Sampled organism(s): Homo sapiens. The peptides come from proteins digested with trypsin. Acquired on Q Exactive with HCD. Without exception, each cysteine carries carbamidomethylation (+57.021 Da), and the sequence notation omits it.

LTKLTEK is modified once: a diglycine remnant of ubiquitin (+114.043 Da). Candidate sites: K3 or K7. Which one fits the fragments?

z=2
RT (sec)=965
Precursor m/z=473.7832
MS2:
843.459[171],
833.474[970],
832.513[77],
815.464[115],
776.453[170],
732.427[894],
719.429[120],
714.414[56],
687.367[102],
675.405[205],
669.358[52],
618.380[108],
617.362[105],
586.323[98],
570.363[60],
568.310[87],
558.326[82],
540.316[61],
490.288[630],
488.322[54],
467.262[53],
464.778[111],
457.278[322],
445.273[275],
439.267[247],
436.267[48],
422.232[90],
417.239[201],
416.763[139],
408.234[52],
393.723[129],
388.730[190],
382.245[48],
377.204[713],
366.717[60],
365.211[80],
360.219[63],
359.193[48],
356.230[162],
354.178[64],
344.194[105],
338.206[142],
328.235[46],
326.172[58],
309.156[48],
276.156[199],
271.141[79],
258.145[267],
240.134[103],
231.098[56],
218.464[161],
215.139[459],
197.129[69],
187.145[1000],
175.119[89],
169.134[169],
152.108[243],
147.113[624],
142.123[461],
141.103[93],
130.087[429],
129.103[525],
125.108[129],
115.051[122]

Localized to K3: LTK[GG]LTEK. y1 at 147.113, y3 at 377.204 and y4 at 490.288 can be matched with the modification on K3, but not with it on K7.

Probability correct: 0.99
What each peak is:
m/z 129.10: y1-H2O
m/z 130.09: y1-NH3
m/z 147.11: y1
m/z 187.15: a2
m/z 197.13: b2-H2O
m/z 215.14: b2
m/z 231.10: internal TE
m/z 258.15: y2-H2O
m/z 276.16: y2
m/z 328.24: internal K[GG]L-CO
m/z 344.19: internal TK[GG]
m/z 356.23: internal K[GG]L
m/z 359.19: y3-H2O
m/z 366.72: y5^2
m/z 377.20: y3
m/z 408.23: y6-H2O^2
m/z 417.24: y6^2
m/z 439.27: b3-H2O
m/z 457.28: b3
m/z 464.78: precursor-H2O^2
m/z 490.29: y4
m/z 558.33: internal TK[GG]LT
m/z 570.36: b4
m/z 586.32: internal K[GG]LTE
m/z 714.41: y5-H2O
m/z 732.43: y5
m/z 815.46: y6-H2O
m/z 833.47: y6